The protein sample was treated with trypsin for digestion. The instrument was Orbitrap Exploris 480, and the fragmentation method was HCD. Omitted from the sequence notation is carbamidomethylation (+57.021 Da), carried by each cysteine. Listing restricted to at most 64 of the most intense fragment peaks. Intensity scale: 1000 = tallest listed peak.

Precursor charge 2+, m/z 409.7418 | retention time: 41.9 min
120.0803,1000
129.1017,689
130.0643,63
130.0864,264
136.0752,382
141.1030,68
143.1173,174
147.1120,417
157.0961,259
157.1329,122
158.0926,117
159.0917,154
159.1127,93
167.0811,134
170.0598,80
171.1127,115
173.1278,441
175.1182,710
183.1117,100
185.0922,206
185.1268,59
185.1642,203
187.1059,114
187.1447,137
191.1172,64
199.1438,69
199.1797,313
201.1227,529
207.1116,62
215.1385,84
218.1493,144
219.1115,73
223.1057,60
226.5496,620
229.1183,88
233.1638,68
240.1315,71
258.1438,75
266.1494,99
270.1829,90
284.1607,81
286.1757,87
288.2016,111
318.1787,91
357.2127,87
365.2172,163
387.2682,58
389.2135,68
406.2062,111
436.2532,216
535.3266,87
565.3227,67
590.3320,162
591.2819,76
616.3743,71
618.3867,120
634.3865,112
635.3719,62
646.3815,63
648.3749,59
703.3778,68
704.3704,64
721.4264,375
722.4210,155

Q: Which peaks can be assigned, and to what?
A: y1+ +K 147.1120, y2+ +A 218.1493, y3+ +F 365.2172, y4+ +A 436.2532, y5+ +V 535.3266, y6+ +V 634.3865, y7+ +S 721.4264, b2+ +PS 185.0922, b3+ +V 284.1607, y1-H2O+ 129.1017, y1-NH3+ 130.0864, y2-NH3+ 201.1227, b2-H2O+ 167.0811, b3-H2O+ 266.1494, a2+ 157.0961, VVA internal 270.1829, SVV internal 286.1757, VAF internal 318.1787, SVVA internal 357.2127, imm. F 120.0803

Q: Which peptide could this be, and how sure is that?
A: PSVVAFAK (prob. 0.99)

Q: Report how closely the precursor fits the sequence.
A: Theoretical m/z 409.7422; mass error -0.9 ppm.

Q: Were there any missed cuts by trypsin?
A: Missed cleavages: none.